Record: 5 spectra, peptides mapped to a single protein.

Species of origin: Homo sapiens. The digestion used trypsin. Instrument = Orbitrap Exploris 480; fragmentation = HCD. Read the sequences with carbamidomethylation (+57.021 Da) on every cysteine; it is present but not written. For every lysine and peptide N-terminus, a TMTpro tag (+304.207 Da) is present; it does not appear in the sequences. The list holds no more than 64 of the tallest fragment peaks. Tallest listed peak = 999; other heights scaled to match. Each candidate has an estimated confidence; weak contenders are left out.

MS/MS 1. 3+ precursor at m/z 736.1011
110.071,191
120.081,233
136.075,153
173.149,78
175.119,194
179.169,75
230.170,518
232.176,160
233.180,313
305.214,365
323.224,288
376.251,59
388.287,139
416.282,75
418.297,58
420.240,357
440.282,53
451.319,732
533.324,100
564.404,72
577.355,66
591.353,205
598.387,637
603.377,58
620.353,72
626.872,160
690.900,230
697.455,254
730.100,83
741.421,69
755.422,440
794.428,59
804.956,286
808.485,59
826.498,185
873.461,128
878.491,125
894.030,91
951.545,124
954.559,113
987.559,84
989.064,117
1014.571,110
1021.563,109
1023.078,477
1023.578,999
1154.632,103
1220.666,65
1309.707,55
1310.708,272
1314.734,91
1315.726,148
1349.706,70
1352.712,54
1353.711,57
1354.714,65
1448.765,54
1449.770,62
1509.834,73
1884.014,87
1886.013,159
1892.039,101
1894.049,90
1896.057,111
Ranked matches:
#1 DLSKEAQEVFK - confident, 99%
Fragment ions:
451.319: y1
598.387: y2
755.422: b8^2
305.214: cleaved tag
420.240: b1
804.956: b9^2
697.455: y3
120.081: imm(F)
690.900: b7^2
591.353: b5^2
826.498: y4
626.872: b6^2
878.491: b10^2
954.559: y5
1154.632: y7
533.324: b2
894.030: y10^2
730.100: p-18^3
1509.834: b8
620.353: b3
808.485: y4-18

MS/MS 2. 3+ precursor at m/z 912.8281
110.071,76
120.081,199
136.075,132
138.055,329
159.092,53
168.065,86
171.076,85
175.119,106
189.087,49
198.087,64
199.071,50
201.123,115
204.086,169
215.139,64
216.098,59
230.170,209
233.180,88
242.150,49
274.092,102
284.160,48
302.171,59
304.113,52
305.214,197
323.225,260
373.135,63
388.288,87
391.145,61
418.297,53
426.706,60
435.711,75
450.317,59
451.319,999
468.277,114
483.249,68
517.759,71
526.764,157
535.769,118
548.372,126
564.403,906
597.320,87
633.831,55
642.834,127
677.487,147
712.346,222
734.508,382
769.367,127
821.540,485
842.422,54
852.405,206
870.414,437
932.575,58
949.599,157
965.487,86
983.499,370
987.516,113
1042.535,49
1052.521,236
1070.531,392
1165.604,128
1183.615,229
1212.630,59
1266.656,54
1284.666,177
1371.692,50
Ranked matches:
#1 YEDGTLSLTSTSDLQSGIIK - confident, 99%
Fragment ions:
451.319: y1
564.403: y2
821.540: y5
870.414: b5
1070.531: b7
734.508: y4
983.499: b6
1052.521: b7-18
1183.615: b8
712.346: b3
852.405: b5-18
305.214: cleaved tag
1284.666: b9
949.599: y6
677.487: y3
136.075: imm(Y)
1165.604: b8-18
769.367: b4
201.123: int. LS
468.277: b1
597.320: b2
965.487: b6-18
171.076: int. TS-18
215.139: int. TL
198.087: int. QS-18
391.145: int. STSD
302.171: int. TLS
216.098: int. QS
932.575: y6-17
842.422: a5
1266.656: b9-18
304.113: int. TSD
1371.692: b10
242.150: int. LQ
1042.535: a7
189.087: int. TS
284.160: int. TLS-18

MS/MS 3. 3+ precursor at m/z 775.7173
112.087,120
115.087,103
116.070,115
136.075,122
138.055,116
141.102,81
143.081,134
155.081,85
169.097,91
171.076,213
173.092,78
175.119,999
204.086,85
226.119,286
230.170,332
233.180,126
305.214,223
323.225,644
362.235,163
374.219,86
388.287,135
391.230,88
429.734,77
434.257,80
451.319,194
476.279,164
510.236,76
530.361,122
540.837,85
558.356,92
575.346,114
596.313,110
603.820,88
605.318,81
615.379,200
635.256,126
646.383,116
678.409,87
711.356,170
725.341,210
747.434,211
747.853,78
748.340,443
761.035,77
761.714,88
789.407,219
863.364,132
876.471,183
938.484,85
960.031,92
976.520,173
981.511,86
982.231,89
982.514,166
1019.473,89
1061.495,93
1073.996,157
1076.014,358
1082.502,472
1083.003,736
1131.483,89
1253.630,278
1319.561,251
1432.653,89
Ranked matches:
#1 GNVATEISTERDLGQCDR - confident, 99%
Fragment ions:
175.119: y1
748.340: y6
1076.014: b17^2
1319.561: y11-17
305.214: cleaved tag
789.407: b12^2
747.434: b5
725.341: y12^2
876.471: b6
476.279: b2
362.235: b1
863.364: y7
635.256: y5
112.087: imm(R-17)
646.383: b4
575.346: b3
1432.653: y12-17
1019.473: y8
1131.483: y9-17
938.484: b15^2
510.236: y8^2

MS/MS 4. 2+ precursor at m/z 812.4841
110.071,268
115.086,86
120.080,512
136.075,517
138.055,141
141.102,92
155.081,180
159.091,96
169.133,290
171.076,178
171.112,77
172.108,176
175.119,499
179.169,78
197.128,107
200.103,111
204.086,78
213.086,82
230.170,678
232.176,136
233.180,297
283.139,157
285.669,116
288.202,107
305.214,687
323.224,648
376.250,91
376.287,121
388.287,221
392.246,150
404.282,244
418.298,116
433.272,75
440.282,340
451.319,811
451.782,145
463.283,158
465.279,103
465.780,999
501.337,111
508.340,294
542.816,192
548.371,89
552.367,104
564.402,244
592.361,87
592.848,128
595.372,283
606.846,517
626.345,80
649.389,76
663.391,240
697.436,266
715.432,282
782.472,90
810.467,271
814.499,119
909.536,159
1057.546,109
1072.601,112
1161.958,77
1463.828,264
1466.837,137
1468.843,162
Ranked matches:
#1 VSTAFVYTK - confident, 99%
Fragment ions:
451.319: y1
305.214: cleaved tag
136.075: imm(Y)
120.080: imm(F)
715.432: y3
810.467: b5
404.282: b1
909.536: b6
376.287: a1
814.499: y4
1072.601: b7
552.367: y2
782.472: a5
592.361: b3

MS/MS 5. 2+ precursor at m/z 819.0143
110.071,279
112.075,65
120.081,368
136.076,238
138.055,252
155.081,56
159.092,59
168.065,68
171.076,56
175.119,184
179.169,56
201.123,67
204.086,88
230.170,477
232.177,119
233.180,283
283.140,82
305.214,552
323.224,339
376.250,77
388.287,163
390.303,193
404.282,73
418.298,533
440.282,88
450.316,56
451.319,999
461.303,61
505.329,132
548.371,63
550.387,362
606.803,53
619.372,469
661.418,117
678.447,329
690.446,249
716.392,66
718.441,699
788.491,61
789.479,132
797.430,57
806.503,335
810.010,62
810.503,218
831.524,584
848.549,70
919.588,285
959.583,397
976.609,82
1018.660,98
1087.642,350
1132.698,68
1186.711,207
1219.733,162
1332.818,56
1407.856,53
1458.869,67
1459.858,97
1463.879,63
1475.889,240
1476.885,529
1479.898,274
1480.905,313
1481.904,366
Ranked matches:
#1 LSNVLQQVK - confident, 99%
Fragment ions:
451.319: y1
718.441: b4
831.524: b5
305.214: cleaved tag
418.298: b1
619.372: b3
959.583: b6
550.387: y2
1087.642: b7
806.503: y4
678.447: y3
919.588: y5
690.446: a4
810.503: p-17^2
1186.711: b8
390.303: a1
1219.733: y8
505.329: b2
789.479: y4-17
661.418: y3-17
1018.660: y6
1132.698: y7
810.010: p-18^2
788.491: y4-18

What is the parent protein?
Apolipoprotein B-100 (APOB, P04114).